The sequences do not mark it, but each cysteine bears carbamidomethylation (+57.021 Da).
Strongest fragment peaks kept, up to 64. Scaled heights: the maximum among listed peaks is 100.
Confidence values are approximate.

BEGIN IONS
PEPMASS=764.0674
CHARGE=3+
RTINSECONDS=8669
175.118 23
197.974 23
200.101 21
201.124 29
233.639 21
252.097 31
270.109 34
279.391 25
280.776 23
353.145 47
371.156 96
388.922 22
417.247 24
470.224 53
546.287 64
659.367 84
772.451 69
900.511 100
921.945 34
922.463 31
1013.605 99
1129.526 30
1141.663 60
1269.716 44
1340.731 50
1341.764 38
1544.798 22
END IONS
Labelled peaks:
y(1) +R: 175.118
y(3) +LE: 417.247
y(4) +E: 546.287
y(5) +L: 659.367
y(6) +L: 772.451
y(7) +Q: 900.511
y(8) +L: 1013.605
y(9) +Q: 1141.663
y(10) +Q: 1269.716
y(11) +A: 1340.731
b(3)-H2O: 270.109
b(4)-H2O: 371.156
b(5)-H2O: 470.224
int AQ: 200.101
int TV: 201.124
Best match: [Acetyl]-ASSTVESFVAQQLQLLELER (prob. 0.99)
Calculated mass: 2289.1852 Da
Bonds covered: 10 of 19
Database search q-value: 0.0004
Protein's organism: Cricetulus griseus
Measured neutral mass: 2289.180 Da

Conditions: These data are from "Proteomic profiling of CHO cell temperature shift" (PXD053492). Source organism: Cricetulus griseus. The peptides result from digestion with trypsin. Precursors were fragmented using HCD; instrument: Orbitrap Eclipse.